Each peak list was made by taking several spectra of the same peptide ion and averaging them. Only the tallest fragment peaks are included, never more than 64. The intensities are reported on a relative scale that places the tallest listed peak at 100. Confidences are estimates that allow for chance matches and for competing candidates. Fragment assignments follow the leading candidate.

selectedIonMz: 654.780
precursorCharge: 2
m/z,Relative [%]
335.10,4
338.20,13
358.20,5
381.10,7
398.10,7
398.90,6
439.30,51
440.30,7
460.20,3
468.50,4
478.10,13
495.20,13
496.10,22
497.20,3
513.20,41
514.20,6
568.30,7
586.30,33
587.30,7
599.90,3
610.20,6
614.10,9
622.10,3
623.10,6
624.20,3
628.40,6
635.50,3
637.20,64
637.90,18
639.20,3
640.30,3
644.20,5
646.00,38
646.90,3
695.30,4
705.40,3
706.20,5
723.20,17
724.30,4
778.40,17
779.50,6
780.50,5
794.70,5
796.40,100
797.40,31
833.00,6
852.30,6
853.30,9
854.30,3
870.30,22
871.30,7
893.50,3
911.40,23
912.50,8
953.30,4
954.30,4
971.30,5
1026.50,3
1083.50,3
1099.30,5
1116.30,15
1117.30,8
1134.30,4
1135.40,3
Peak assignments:
ion	m/z
y2 +YR	338.20
y3 +T	439.30
y4 +M[+15.9949]	586.30
y6 +PL	796.40
y7 +D	911.40
y8 +D	1026.50
y9 +G	1083.50
b4	398.10
b5 +D	513.20
b6 +P	610.20
b7 +L	723.20
b8 +M[+15.9949]	870.30
b9 +T	971.30
y4-H2O	568.30
y6-H2O	778.40
y7-H2O	893.50
b4-NH3	381.10
b5-H2O	495.20
b5-NH3	496.10
b7-NH3	706.20
b8-H2O	852.30
b8-NH3	853.30
b9-H2O	953.30
b9-NH3	954.30
b10-H2O	1116.30
a7	695.30
p-H2O++	646.00
y3 iso1	440.30
b5-NH3 iso1	497.20
b5 iso1	514.20
y4 iso1	587.30
b7 iso1	724.30
y6-H2O iso1	779.50
y6 iso1	797.40
b8-NH3 iso1	854.30
b8 iso1	871.30
y7 iso1	912.50
b10-H2O iso1	1117.30
Ranking:
1. Q[-17.0265]NGDDPLM[+15.9949]TYR (0.99)
PTMs: cyclisation to pyroglutamate on Q1 and oxidation on M8; Chemical formula: C54H81N15O21S; Calculated mass: 1307.5452 Da; Intensity explained: 74%; Bonds covered: 8 of 10; Species: Rattus norvegicus; Residues whose order the peaks leave open: Q1-N2, Y10-R11

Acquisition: Origin (species): Rattus norvegicus. Fragmentation: CID. Fragment m/z values are accurate only to about 0.5.